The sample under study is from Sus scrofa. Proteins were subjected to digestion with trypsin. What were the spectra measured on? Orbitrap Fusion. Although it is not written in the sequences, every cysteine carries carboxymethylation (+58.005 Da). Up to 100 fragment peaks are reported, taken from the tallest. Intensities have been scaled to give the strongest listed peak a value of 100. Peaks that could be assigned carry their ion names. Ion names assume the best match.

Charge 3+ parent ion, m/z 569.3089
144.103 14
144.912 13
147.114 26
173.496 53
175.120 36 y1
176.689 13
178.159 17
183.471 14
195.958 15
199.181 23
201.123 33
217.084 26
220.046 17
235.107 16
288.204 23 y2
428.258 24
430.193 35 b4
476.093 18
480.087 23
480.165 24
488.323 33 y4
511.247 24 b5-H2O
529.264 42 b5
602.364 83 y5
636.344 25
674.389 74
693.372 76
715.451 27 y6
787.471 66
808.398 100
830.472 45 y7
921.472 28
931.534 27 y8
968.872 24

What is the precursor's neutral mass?
1704.905 Da, the result of (m/z minus 1.00728) times 3.

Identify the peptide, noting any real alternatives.
1. VSENVVFTDINSILR: 99%

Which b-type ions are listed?
b4 and b5.

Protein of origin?
Bifunctional glutamate/proline--tRNA ligase (EPRS1, A0A8D1MZQ5), residues 67 to 81; it is shared, with other genes numbering 6.

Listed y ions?
y1, y2, y4, y5, y6, y7 and y8.

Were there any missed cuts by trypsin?
No missed sites.